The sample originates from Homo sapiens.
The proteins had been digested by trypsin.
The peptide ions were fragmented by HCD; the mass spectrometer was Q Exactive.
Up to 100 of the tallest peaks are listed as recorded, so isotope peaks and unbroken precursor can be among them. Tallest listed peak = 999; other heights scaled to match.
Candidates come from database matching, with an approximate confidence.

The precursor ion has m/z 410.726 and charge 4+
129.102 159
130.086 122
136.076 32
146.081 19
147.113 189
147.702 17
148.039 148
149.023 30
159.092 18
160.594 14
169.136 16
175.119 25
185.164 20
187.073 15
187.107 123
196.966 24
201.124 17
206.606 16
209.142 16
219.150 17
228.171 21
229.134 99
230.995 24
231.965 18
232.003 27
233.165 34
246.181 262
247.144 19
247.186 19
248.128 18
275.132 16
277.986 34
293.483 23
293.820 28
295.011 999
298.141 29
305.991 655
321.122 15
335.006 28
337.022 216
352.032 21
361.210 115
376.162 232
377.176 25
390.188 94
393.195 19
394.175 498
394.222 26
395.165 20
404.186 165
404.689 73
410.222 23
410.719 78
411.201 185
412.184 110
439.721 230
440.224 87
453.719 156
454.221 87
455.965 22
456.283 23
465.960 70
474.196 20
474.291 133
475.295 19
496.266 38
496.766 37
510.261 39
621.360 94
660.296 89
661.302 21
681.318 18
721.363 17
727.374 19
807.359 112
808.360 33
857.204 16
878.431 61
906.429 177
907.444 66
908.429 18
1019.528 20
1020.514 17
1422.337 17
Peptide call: SDRDK(+58.01)FVIFLDVK
Assignment confidence: 75%
Next best: none
Identified fragments: 129.102 -> y1-H2O, 130.086 -> y1-NH3, 147.113 -> y1, 228.171 -> y2-H2O, 229.134 -> y4-NH3 2+, 246.181 -> y2, 247.186 -> y2 isotope, 361.210 -> y3, 404.186 -> b6 2+, 404.689 -> b6 2+ isotope, 453.719 -> b7 2+, 454.221 -> b7 2+ isotope, 456.283 -> y4-H2O, 474.196 -> b4, 474.291 -> y4, 475.295 -> y4 isotope, 510.261 -> b8 2+, 621.360 -> y5, 660.296 -> b5, 661.302 -> b5 isotope, 807.359 -> b6, 808.360 -> b6 isotope, 878.431 -> a7, 906.429 -> b7, 1019.528 -> b8